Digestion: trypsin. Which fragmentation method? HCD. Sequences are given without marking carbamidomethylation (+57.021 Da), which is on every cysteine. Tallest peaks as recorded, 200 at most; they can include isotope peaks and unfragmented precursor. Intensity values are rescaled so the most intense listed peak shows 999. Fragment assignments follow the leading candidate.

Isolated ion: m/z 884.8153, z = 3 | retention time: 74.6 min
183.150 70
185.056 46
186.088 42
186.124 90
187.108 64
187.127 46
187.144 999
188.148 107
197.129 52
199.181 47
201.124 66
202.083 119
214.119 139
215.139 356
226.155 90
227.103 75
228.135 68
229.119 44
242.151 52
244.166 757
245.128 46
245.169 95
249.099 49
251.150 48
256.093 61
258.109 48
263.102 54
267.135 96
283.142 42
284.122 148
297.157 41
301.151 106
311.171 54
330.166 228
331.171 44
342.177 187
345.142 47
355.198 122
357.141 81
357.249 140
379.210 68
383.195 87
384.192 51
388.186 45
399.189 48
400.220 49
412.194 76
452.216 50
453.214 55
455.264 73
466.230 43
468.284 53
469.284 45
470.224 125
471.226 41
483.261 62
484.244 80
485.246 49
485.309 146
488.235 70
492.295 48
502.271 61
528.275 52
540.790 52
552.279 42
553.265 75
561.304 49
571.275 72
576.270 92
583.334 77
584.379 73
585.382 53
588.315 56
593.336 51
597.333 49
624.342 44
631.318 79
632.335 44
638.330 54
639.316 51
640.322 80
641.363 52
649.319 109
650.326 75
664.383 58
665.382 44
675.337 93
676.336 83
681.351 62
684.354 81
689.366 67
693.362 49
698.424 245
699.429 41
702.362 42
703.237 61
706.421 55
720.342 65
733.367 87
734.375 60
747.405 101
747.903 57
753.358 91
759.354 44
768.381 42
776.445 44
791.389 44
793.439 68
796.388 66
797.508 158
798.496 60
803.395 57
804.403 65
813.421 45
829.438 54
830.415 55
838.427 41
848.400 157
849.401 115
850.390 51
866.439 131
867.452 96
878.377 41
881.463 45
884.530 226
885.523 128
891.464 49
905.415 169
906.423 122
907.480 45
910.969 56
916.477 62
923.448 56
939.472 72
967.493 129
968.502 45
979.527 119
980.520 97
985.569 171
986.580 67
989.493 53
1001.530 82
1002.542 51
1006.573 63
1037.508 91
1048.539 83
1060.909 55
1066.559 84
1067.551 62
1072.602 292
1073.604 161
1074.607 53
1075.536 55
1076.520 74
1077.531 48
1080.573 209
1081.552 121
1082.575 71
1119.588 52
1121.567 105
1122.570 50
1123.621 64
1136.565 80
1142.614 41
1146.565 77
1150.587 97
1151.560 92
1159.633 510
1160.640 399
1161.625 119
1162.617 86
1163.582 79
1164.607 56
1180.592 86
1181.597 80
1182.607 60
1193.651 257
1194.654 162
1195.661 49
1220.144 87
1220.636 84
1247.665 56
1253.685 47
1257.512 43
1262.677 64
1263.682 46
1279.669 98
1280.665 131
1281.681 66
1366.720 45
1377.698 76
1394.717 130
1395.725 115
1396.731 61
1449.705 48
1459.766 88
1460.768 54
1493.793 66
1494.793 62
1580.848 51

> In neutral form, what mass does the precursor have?
(m/z − 1.00728) × 3 = 2651.424 Da.

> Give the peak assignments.
y2 +PK: 244.166
y3 +I: 357.249
y4 +Q: 485.309
y5 +V: 584.379
y6 +N: 698.424
y9 +TSV: 985.569
y10 +S: 1072.602
y11 +S: 1159.633
y14 +SNV: 1459.766
b2 +TL: 215.139
b3 +D: 330.166
b5 +SA: 488.235
b7 +TI: 702.362
b8 +Q: 830.415
b9 +H: 967.493
b9²⁺: 484.244
b10 +L: 1080.573
b10²⁺: 540.790
b11 +L: 1193.651
b11²⁺: 597.333
b12 +S: 1280.665
b13 +N: 1394.717
b14 +V: 1493.793
b14²⁺: 747.405
b15 +S: 1580.848
y2-H2O: 226.155
y4-NH3: 468.284
y11-NH3: 1142.614
b2-H2O: 197.129
b4-H2O: 399.189
b5-H2O: 470.224
b6-H2O: 571.275
b7-H2O: 684.354
b11-H2O²⁺: 588.315
b12-H2O: 1262.677
b12-NH3²⁺: 632.335
b13-NH3: 1377.698
b13-NH3²⁺: 689.366
a2: 187.144
int(NV-CO): 186.124
int(VS): 187.108
int(LS): 201.124
int(SN): 202.083
int(NV): 214.119
int(VQ): 228.135
int(LD): 229.119
int(IQ): 242.151
int(HL): 251.150
int(SNV-H2O): 283.142
int(SNV): 301.151
int(NVQ): 342.177
int(IQH): 379.210
int(SVNV): 400.220
int(NVQI): 455.264
int(IQHL): 492.295
a2+i: 188.148
y2+i: 245.169
b3+i: 331.171
b5-H2O+i: 471.226
y5+i: 585.382
y6+i: 699.429
b14²⁺+i: 747.903
b9+i: 968.502
y9+i: 986.580
y10+i: 1073.604
y10+2i: 1074.607
y11+i: 1160.640
b11+i: 1194.654
b11+2i: 1195.661
b12-H2O+i: 1263.682
b13+i: 1395.725
b13+2i: 1396.731
y14+i: 1460.768
b14+i: 1494.793

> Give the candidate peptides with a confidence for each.
TLDSATIQHLLSNVSSTSVNVQIPK
Confidence: high

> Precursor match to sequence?
m/z calculated: 884.8116. Resulting error: +4.2 ppm.